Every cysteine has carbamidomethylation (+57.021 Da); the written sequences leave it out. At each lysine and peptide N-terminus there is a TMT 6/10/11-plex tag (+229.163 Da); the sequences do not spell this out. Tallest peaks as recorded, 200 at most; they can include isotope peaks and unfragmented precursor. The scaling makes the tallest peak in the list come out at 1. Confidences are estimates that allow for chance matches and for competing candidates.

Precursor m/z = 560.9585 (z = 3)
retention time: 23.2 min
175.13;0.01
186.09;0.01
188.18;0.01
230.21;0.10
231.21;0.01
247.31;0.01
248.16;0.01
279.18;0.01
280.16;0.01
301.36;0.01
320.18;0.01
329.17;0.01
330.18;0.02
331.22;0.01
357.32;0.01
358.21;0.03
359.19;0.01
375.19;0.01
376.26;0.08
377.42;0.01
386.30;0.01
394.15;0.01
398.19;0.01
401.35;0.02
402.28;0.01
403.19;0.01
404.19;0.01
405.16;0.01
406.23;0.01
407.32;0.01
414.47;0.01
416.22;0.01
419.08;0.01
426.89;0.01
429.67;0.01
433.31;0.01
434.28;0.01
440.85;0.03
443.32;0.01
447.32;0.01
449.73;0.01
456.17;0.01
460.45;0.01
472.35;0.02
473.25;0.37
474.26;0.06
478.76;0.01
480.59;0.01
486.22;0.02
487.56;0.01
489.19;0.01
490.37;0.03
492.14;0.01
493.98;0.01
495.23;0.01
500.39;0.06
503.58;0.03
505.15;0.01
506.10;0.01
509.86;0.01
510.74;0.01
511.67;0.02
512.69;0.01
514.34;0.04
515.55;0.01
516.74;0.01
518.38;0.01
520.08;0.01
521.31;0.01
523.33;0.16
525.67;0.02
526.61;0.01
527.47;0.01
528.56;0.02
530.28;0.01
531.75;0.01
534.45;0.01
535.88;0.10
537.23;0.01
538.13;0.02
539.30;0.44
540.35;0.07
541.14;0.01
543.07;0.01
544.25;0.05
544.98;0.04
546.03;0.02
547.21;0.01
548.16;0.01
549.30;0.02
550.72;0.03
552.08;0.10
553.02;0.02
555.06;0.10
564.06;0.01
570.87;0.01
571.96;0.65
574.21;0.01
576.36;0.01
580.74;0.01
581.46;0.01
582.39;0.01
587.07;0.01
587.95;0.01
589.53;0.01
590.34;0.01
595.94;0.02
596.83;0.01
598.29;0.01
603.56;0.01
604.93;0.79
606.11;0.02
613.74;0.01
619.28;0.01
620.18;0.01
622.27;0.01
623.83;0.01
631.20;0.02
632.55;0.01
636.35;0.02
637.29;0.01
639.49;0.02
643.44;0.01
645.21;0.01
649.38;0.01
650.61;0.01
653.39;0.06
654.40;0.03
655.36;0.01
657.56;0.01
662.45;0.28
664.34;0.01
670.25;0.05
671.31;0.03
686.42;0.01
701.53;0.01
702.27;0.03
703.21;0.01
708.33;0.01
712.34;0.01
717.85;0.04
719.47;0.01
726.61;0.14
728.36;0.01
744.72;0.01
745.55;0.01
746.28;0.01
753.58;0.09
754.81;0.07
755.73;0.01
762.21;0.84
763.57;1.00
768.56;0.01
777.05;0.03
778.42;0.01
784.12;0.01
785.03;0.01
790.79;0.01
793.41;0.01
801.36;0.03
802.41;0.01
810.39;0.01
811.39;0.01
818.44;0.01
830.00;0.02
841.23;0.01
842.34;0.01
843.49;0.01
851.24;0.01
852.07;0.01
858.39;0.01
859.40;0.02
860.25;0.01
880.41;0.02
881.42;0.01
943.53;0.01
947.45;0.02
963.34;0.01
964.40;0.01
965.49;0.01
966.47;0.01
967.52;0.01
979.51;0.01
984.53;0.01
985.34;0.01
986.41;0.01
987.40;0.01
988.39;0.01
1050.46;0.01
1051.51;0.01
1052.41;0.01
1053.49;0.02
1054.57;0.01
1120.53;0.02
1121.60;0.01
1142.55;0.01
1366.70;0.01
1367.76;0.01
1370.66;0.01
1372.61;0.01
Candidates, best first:
* QDSAAVGFDYK and a sodium ion in place of a proton (+21.982 Da), position not fixed by the fragments (prob. 90%)
Source protein: Src substrate cortactin (CTTN, Q14247) | Location: 280-290 | Taxon: Homo sapiens | Observed mass: 1679.854 Da
Matched peaks:
376.26 y1
377.42 y1 13C
440.85 y5(2+)
473.25 b2
474.26 b2 13C
490.37 y6(2+)
503.58 b8(2+)
525.67 y7(2+)
539.30 y2
540.35 y2 13C
552.08 y8-H2O(2+)
555.06 precursor-H2O(3+)
571.96 b9(2+)
604.93 y9(2+)
631.20 b4
662.45 y10(2+)
702.27 b5
703.21 b5 13C
801.36 b6
802.41 b6 13C

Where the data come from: The sample comes from Homo sapiens. Sample conditions: material: cells (streptavidin-enriched proximity-labeled proteins); genotype: doxycycline-inducible AT1R-APEX overexpression; extract: biotin-streptavidin enrichment; method: TMT multiplexed labeling, Orbitrap. The proteins had been digested by trypsin. How were the ions fragmented? By CID. The fragment scans are low resolution (about ±0.5 m/z).